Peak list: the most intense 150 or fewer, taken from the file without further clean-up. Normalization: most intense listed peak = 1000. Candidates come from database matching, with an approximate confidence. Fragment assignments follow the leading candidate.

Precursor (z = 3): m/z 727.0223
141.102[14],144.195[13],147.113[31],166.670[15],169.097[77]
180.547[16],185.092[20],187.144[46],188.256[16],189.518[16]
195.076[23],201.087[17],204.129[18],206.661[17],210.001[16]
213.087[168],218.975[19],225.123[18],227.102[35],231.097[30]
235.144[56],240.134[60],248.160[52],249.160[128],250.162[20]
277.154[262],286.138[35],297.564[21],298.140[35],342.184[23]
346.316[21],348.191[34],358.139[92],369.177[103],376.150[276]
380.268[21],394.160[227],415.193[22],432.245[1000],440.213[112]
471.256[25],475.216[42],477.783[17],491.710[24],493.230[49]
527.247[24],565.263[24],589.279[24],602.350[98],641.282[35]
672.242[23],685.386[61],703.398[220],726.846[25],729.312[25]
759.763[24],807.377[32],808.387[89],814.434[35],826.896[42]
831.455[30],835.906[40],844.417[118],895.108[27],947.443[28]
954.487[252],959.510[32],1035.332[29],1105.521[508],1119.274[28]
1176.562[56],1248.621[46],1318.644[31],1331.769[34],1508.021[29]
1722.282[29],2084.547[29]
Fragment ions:
- 147.113: y1 +K
- 248.160: y2 +T
- 432.245: y4 +PS
- 602.350: y6 +GL
- 703.398: y7 +T
- 831.455: y8 +Q
- 959.510: y9 +Q
- 231.097: b2 +ET
- 394.160: b3 +Y
- 493.230: b4 +V
- 685.386: y7-H2O
- 814.434: y8-NH3
- 471.256: y9-H2O²⁺
- 213.087: b2-H2O
- 376.150: b3-H2O
- 475.216: b4-H2O
- 141.102: internal-PA-CO
- 169.097: internal-PA
- 185.092: internal-PS
- 201.087: internal-AE
- 240.134: internal-PAA
- 286.138: internal-PST
- 369.177: internal-PAAE
- 415.193: internal-QQTG
- 440.213: internal-PAAEA
- 527.247: internal-PAAEAS
Best hit: ETYVPAAEASSNQQTGLPSTK - 0.99
Modified residues: none
Elemental formula: C92H147N25O36
Calculated monoisotopic mass: 2178.0441 Da
Share of listed intensity explained: 52%
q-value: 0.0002
Protein: RNA-binding protein 5 (Rbm5, Q91YE7)
Location: 503-523
Species: Mus musculus
Stretches of unproven order: E1-T2, P5-N12, G16-L17, P18-S19

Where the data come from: The sample was obtained from Mus musculus. Sample details: material: RNA pull-down eluate from differentiated neuronal cell lysate; extract: desthiobiotinylated RNA affinity purification. The protease here was trypsin. Tandem mass spectra were obtained on Q Exactive HF. Peaks come from MaxQuant's processed lists, in which most multiply charged fragments are given as 1+.